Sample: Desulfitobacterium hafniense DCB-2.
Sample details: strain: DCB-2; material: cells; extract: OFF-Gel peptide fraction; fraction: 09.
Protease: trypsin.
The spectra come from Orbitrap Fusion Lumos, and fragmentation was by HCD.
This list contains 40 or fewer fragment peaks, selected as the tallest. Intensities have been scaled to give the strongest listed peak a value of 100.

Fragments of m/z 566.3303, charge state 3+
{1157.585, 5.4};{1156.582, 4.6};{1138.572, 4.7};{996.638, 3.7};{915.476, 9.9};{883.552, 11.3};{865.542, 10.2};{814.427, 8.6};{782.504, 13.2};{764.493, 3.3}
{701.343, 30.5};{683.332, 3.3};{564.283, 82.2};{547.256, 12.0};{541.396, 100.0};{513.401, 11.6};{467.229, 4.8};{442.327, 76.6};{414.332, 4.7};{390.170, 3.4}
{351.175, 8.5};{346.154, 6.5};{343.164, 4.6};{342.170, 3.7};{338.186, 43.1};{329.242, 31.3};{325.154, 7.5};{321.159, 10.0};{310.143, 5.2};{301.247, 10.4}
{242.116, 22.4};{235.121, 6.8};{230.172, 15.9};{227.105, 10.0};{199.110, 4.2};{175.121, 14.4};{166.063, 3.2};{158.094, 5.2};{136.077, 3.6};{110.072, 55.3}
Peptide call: [+229.1629]-VLVP[+15.9949]QTIHPEYR
Confidence in the match: 0.75
Precursor neutral mass: 1695.969 Da
Peak identities: 175.121 [y1], 338.186 [y2], 467.229 [y3], 564.283 [y4], 701.343 [y5], 351.175 [y5 2+], 814.427 [y6], 915.476 [y7], 1156.582 [y9], 329.242 [b1], 442.327 [b2], 541.396 [b3], 782.504 [b5], 883.552 [b6], 996.638 [b7], 158.094 [y1-NH3], 321.159 [y2-NH3], 547.256 [y4-NH3], 683.332 [y5-H2O], 342.170 [y5-H2O 2+], 1138.572 [y9-H2O], 764.493 [b5-H2O], 865.542 [b6-H2O], 301.247 [a1], 414.332 [a2], 513.401 [a3], 199.110 [int PE-CO], 227.105 [int PE], 235.121 [int HP], 242.116 [int P[+15.9949]Q], 325.154 [int P[+15.9949]QT-H2O], 343.164 [int P[+15.9949]QT], 390.170 [int PEY], 110.072 [imm. H], 136.077 [imm. Y], 230.172 [cleaved tag], 1157.585 [y9 iso1]